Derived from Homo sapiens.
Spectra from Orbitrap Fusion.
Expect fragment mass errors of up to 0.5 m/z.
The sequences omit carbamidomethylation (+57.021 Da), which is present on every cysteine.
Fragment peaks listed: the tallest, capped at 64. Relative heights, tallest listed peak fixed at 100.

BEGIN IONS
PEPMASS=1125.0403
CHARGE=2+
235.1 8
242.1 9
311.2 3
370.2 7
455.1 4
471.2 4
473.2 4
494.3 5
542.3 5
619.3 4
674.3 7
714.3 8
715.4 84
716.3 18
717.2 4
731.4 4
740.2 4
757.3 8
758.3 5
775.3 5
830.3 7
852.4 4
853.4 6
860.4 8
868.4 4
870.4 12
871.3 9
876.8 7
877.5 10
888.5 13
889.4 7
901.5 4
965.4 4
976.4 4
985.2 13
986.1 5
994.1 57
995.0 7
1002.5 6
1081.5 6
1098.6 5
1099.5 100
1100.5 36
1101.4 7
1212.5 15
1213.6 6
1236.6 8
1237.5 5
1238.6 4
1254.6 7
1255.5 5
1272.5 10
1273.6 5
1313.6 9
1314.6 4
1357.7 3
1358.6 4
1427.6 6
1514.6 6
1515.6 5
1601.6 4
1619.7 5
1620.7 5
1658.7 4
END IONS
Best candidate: YVPGSSGSSNTLPTADPFTGAGR[+10.0083]
How sure: near certain, 99%
Modified residues: a heavy SILAC label on R23 | Molecular formula: C90[13C]6H147N23[15N]4O35 | Calculated mass: 2248.0636 Da | Mass error: +1.1 ppm | Intensity explained: 65% | Protein match: Phospholipase A-2-activating protein (PLAA, Q9Y263) | Organism: Homo sapiens | Neutral mass: 2248.066 Da
Fragment ions:
ion	m/z
a2+	235.1
y2+	242.1
y4+	370.2
y5+	471.2
y14++	714.3
y7+	715.4
y7+ isotope	716.3
y8+	830.3
y9+	901.5
y21-H2O++	985.2
y21++	994.1
y10+	1002.5
y11-H2O+	1081.5
y11+	1099.5
y11+ isotope	1100.5
y12+	1212.5
y12+ isotope	1213.6
y13+	1313.6
y13+ isotope	1314.6
y14+	1427.6
y15+	1514.6
y15+ isotope	1515.6
y16+	1601.6
y17+	1658.7